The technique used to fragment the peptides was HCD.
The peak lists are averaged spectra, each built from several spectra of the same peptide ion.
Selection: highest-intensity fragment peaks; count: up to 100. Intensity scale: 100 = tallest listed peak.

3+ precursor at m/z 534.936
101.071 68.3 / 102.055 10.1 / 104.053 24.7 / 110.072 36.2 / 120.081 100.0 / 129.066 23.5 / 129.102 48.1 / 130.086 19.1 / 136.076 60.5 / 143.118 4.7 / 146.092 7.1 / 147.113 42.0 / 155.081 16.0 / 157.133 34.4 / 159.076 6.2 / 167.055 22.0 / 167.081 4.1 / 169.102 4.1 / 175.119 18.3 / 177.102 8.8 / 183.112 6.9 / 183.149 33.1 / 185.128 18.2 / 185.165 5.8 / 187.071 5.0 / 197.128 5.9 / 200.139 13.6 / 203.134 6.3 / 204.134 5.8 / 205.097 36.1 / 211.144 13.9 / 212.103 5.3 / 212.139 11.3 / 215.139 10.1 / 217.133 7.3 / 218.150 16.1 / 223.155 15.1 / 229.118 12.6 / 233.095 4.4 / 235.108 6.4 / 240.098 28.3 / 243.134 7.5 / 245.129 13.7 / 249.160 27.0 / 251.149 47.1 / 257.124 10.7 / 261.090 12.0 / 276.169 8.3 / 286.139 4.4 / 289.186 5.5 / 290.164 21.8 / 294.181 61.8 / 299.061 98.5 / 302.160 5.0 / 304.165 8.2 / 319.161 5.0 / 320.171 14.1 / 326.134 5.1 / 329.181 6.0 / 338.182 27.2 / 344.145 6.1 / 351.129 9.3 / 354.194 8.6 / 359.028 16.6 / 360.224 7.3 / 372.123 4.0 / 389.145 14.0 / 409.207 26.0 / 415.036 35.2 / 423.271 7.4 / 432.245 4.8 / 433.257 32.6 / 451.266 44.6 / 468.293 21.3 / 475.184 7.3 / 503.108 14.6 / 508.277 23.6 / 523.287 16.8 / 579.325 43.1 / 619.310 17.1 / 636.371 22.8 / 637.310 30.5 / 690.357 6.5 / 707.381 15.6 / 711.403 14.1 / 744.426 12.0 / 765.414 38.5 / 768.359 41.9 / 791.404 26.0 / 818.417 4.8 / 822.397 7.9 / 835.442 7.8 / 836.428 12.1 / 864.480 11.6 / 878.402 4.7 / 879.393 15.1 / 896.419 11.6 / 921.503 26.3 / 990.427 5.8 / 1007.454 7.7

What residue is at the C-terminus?
K, lysine.

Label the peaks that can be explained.
101.071 = Imm-Q; 102.055 = Imm-E; 104.053 = Imm-M; 110.072 = Imm-H; 120.081 = Imm-F; 129.102 = y1-H2O; 130.086 = y1-NH3; 147.113 = y1; 217.133 = b4-H2O^2+; 223.155 = a2; 229.118 = int. EV; 233.095 = int. ME-CO; 251.149 = b2; 257.124 = int. QQ; 261.090 = int. ME; 276.169 = y2-H2O; 290.164 = b5^2+; 294.181 = y2; 319.161 = y5^2+; 320.171 = b3-H2O; 326.134 = int. EVD-H2O; 329.181 = int. SIQ; 338.182 = b3; 344.145 = int. EVD; 354.194 = b6^2+; 389.145 = int. QME; 409.207 = y3; 423.271 = a4; 433.257 = b4-H2O; 451.266 = b4; 475.184 = int. MEVD; 508.277 = y4; 579.325 = b5; 619.310 = y5-H2O; 690.357 = b6-NH3; 707.381 = b6; 768.359 = y6; 818.417 = b7-NH3; 835.442 = b7; 878.402 = y7-H2O; 879.393 = y7-NH3; 896.419 = y7; 1007.454 = y8-NH3

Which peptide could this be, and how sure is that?
HLSIQQQMEVDFK (confident, 99%)

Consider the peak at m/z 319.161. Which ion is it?
The peak at m/z 319.161 comes from y5^2+, that is, the last 5 residues (EVDFK), charge 2+.

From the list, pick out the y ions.
y1, y2, y3, y4, y5, y6 and y7.

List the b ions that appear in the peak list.
b2, b3, b4, b5, b6 and b7.